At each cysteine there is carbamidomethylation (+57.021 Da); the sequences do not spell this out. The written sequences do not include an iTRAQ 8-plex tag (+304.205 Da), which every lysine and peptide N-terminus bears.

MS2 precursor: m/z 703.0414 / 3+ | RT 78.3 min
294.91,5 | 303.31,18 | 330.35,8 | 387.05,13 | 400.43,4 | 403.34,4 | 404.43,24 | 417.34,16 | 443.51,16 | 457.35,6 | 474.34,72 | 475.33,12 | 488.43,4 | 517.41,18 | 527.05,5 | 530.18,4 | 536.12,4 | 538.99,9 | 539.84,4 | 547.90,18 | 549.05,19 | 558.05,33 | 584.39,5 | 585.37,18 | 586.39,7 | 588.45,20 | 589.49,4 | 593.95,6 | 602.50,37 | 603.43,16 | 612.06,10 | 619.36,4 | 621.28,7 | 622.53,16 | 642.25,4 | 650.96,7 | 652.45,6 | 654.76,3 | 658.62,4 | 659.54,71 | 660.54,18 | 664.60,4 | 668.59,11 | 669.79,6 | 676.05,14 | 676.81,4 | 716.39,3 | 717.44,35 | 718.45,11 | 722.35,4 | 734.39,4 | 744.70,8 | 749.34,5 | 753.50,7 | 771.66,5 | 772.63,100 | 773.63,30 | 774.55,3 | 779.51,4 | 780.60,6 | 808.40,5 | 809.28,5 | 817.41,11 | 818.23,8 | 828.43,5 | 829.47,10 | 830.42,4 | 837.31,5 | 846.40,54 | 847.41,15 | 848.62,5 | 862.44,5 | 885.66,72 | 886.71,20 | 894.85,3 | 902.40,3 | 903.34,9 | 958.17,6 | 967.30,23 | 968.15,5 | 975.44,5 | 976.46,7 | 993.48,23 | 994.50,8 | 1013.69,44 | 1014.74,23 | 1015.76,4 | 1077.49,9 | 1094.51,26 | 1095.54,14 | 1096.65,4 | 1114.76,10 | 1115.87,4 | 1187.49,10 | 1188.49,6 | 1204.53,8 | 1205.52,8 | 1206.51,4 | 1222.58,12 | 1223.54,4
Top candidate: VIAALLQTM[Oxidation]EDQGNQR
Confidence: 0.99
Mods: oxidation on M9
Formula: C81[13C]7H151N26[15N]O30S
Mass error: -1.1 ppm
Backbone bonds with an ion: 15 of 15
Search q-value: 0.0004
Ion assignments:
y2	303.31
y3	417.34
y4	474.34
y5	602.50
y6	717.44
y7	846.40
y8	993.48
y9	1094.51
y9++	547.90
y10	1222.58
y10++	612.06
y11++	668.59
b1	404.43
b2	517.41
b3	588.45
b4	659.54
b5	772.63
b6	885.66
b6++	443.51
b7	1013.69
b8	1114.76
b8++	558.05
b11++	753.50
b12++	817.41
b14++	903.34
b15++	967.30
y5-H2O	584.39
y5-NH3	585.37
y7-H2O	828.43
y7-NH3	829.47
y9-NH3	1077.49
y9-H2O++	538.99
b8-H2O++	549.05
b9-H2O++	622.53
y4 iso1	475.33
y5-NH3 iso1	586.39
b3 iso1	589.49
y5 iso1	603.43
b4 iso1	660.54
y6 iso1	718.45
b5 iso1	773.63
y7-NH3 iso1	830.42
y7 iso1	847.41
b6 iso1	886.71
y8 iso1	994.50
b7 iso1	1014.74
y9 iso1	1095.54
b8 iso1	1115.87
y10 iso1	1223.54

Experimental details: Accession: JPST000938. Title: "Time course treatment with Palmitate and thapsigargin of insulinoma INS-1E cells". The sample was obtained from Rattus rattus. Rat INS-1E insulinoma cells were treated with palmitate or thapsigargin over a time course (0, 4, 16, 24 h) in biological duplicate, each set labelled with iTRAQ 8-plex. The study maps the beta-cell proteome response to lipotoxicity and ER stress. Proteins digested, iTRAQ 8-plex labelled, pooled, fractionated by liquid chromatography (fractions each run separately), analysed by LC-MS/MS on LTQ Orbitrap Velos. Conditions of this sample: material: INS-1E insulinoma cells; strain: INS-1E. Peptides were produced with trypsin as the protease. Acquisition: CID on LTQ Orbitrap Velos. Fragment m/z values are accurate only to about 0.5.